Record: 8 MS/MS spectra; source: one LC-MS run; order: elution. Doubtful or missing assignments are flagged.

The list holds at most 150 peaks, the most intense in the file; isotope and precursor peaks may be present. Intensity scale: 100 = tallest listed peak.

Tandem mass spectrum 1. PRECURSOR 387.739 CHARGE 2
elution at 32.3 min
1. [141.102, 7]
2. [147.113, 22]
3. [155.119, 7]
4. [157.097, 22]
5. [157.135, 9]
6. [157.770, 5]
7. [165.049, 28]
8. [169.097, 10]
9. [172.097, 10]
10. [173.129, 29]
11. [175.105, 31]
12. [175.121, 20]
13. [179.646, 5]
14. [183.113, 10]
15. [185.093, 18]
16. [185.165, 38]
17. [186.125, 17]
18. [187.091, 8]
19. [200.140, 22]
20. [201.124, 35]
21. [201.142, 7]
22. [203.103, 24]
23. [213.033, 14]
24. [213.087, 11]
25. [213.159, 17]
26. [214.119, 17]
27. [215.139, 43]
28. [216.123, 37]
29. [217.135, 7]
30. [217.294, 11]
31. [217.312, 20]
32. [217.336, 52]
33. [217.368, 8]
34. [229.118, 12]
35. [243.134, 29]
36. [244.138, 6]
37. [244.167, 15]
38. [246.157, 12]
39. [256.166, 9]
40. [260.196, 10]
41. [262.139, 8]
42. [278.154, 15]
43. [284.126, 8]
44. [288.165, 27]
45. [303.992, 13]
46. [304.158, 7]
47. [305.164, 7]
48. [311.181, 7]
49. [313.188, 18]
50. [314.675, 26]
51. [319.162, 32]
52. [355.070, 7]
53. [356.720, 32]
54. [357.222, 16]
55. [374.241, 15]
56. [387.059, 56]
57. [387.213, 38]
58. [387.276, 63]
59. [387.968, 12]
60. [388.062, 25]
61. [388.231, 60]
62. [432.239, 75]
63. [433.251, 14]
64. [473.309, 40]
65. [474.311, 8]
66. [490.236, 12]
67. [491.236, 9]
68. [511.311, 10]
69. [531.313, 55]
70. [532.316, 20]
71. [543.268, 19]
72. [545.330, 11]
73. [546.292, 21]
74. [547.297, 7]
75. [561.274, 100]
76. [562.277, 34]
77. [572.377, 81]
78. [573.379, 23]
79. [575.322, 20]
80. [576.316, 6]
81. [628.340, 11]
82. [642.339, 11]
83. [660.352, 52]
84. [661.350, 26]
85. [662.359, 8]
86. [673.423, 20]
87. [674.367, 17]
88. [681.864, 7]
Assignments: y1 (147.113), a2 (175.105), b2-H2O (185.093), b2 (203.103), y2 (260.196), y3 (374.241), y4 (473.309), y4+i (474.311), y5 (572.377), y5+i (573.379), y6 (673.423)
Possible identities:
1. TTVVNLK (95%)

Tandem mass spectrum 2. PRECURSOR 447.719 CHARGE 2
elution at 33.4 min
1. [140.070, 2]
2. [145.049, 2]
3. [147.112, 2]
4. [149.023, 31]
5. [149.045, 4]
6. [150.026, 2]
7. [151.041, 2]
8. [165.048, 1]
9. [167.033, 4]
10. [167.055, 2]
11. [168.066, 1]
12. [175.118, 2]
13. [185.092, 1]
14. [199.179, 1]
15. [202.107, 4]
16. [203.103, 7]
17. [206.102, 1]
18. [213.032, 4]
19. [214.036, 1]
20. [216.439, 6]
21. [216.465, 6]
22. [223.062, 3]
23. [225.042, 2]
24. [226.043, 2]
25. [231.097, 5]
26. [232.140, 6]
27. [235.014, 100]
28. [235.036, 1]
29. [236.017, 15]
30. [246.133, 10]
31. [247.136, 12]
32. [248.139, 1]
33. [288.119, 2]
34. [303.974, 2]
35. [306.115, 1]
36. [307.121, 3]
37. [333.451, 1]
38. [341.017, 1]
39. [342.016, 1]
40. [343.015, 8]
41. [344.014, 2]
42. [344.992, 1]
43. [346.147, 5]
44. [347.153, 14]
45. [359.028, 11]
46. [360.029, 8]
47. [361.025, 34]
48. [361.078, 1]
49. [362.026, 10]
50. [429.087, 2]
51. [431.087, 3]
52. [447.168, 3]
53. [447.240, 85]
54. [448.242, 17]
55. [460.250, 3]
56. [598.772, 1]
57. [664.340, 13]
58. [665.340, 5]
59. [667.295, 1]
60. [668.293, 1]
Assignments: y1 (175.118), a2 (203.103), b2 (231.097), y2 (232.140), b3 (288.119), y4 (460.250), y6 (664.340), y6+i (665.340)
Possible identities:
1. TEGFIDGR (70%)

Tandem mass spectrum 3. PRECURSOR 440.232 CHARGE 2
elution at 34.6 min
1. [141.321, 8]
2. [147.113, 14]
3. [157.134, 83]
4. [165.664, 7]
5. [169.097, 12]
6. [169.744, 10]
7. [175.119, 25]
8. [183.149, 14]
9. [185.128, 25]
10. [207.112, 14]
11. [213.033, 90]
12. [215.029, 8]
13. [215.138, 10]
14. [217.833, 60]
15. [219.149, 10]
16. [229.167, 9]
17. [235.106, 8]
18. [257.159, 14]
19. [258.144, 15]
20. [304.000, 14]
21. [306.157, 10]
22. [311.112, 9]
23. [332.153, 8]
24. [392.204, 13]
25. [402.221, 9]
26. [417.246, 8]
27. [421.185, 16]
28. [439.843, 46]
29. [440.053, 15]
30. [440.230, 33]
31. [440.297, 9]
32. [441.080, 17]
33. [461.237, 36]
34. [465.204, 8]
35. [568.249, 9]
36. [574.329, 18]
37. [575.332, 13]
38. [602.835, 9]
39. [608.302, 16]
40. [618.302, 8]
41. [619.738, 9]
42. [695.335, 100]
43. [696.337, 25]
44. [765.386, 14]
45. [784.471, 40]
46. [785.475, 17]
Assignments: y1 (147.113), a2 (157.134), b2 (185.128), y2-H2O (257.159), y2-NH3 (258.144), precursor^2 (440.230), y4 (461.237), y5 (608.302), y6 (695.335), y6+i (696.337)
Possible identities:
1. ALSFGEQK (85%)

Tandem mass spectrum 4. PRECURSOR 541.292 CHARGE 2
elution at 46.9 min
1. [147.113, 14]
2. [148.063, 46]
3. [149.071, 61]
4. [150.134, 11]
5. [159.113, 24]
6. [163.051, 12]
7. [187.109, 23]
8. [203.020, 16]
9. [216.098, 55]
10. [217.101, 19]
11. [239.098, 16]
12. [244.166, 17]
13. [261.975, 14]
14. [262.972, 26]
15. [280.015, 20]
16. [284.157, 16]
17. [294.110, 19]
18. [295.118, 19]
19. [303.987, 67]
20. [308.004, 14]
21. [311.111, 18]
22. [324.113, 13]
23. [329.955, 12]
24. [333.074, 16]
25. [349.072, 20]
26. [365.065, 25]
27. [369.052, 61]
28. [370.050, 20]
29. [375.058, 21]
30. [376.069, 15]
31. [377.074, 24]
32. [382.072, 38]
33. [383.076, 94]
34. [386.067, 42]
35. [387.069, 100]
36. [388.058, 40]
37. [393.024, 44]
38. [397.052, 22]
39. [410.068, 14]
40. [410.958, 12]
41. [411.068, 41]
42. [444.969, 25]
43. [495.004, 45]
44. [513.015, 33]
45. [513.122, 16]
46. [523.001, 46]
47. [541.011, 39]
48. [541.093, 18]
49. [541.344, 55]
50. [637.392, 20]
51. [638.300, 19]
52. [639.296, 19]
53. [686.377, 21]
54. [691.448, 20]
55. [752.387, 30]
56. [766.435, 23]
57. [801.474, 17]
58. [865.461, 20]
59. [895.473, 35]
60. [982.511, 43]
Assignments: y1 (147.113), a2 (159.113), b2 (187.109), y5 (637.392), y6 (766.435), y7 (895.473), y8 (982.511)
Possible identities:
1. VSEEYTIIK (90%)

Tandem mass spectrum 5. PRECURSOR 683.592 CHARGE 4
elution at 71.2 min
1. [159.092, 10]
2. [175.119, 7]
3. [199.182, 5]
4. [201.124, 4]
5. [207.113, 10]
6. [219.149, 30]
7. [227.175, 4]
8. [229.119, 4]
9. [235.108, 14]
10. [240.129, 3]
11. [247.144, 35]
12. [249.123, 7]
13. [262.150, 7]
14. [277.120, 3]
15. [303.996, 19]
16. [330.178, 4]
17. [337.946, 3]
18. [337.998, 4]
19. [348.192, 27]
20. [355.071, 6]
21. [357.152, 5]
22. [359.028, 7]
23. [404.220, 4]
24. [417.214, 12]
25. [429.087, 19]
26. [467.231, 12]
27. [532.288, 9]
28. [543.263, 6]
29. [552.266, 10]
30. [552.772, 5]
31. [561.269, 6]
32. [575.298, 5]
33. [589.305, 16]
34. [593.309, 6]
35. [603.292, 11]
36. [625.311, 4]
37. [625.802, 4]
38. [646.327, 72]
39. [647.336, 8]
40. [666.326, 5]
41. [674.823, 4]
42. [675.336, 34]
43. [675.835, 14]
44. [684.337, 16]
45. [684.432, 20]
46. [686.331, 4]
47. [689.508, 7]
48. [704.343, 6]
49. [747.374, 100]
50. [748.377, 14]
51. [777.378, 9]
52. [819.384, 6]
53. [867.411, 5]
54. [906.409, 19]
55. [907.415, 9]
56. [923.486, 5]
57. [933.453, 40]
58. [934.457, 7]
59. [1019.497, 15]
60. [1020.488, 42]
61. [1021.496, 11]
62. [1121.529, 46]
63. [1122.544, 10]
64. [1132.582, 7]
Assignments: none
Possible identities: unidentified
Some peaks fit a peptide that may have been co-isolated: VFTSWTGGGAAASR [z=2] - y1 (175.119), b2 (247.144), y2 (262.150), b3 (348.192), y6 (532.288), y7 (589.305), y8 (646.327), y9 (747.374), y10 (933.453), y11 (1020.488), y12 (1121.529)

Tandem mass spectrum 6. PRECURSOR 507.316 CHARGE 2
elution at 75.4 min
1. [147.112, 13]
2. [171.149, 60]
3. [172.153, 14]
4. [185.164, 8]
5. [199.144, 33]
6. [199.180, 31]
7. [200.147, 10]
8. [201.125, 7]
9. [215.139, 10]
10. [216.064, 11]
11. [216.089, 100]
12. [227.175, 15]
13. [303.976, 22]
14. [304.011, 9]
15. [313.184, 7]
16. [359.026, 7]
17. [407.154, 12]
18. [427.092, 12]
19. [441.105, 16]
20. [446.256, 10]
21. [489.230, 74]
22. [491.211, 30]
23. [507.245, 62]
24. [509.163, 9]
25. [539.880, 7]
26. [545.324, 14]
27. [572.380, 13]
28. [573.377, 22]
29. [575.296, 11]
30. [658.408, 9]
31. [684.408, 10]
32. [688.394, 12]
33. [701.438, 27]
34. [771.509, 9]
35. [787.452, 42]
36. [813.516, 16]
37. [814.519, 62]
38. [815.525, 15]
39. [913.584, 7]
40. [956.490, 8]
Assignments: y1 (147.112), a2 (199.180), b2 (227.175), y4 (446.256), y5 (575.296), y6 (688.394), y7 (787.452)
Possible identities:
1. ILVLEGLEK (90%)

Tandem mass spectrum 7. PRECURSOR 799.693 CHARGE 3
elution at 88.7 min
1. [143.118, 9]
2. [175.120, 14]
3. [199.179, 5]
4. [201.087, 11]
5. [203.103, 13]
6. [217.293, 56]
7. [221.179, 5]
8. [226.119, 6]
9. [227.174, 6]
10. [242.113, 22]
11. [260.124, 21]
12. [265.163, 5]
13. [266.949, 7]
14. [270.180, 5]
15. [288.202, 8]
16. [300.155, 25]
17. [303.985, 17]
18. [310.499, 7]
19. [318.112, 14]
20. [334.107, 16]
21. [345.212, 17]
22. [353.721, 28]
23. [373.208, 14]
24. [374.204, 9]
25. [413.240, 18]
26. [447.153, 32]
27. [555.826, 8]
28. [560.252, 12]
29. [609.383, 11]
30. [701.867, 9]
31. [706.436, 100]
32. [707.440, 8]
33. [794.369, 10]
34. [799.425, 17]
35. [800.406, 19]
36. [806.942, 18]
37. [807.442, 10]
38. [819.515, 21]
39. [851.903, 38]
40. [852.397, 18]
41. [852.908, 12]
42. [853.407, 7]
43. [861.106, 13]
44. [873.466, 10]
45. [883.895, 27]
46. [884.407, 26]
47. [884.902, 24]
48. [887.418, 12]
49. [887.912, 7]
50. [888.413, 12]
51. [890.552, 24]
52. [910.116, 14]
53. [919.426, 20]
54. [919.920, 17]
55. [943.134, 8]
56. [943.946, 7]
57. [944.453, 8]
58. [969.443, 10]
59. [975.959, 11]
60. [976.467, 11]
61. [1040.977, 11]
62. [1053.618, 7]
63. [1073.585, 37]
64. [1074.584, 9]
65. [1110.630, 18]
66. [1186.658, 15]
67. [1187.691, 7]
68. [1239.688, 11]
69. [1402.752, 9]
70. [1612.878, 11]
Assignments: y1 (175.120), b3 (318.112), b4 (447.153), y14-CH4SO^2 (851.903), y14^2 (883.895), y15-CH4SO^2 (887.418), y15^2 (919.426), y15^2+i (919.920), y16^2 (975.959), y16^2+i (976.467)
Possible identities:
1. [Acetyl]-AGM[Oxidation]ELAPM[Oxidation]RPWDDFYPGVDR (75%)
Probably mixed in: TTGIVM[Oxidation]DSGDGVTHTVPIYEGYALPHAILR [z=4] - b2 (203.103), b3 (260.124), y2 (288.202), b4 (373.208), y5 (609.383), y6 (706.436), y7 (819.515), y8 (890.552), y9 (1053.618), y11 (1239.688), y12 (1402.752), y14 (1612.878)

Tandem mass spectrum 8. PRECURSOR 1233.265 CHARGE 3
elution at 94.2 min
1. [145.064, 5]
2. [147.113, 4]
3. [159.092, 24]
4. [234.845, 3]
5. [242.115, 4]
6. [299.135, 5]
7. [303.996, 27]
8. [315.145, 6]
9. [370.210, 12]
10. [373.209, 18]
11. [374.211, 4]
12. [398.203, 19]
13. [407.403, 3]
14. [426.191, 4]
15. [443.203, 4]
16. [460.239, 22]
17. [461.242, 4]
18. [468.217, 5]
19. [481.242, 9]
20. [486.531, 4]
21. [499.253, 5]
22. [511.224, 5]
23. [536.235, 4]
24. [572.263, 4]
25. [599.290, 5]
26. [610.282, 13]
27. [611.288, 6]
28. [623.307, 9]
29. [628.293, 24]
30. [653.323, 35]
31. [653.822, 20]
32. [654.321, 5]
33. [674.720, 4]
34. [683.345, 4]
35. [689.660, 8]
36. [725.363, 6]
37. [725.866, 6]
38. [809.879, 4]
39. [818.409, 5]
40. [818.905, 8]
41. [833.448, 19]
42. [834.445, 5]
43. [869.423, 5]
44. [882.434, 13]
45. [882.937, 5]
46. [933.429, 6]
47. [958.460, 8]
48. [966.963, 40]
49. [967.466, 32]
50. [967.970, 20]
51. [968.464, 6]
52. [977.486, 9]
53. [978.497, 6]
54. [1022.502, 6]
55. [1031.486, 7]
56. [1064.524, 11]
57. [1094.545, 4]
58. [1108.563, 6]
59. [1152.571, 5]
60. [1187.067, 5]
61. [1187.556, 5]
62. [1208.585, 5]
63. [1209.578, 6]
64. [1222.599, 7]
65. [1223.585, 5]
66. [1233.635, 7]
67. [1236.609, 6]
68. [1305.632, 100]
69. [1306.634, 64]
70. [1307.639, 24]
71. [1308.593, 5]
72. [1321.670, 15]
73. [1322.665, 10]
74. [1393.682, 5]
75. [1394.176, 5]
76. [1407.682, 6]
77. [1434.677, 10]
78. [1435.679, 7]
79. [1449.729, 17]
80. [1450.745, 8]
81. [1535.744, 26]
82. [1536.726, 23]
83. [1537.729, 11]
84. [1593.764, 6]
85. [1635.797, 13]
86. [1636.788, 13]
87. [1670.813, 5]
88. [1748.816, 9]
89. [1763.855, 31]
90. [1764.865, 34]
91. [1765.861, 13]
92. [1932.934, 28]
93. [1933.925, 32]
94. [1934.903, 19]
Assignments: none
Possible identities: unassigned

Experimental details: The biological source of the sample is Danio rerio. Experimental condition: material: photoreceptor outer segments (retina); genotype: bbs1 knockout; time: adult, 5 months; extract: sucrose gradient enriched outer segments. The proteins were cleaved with trypsin. The peptide ions were fragmented by HCD; the mass spectrometer was Q Exactive HF.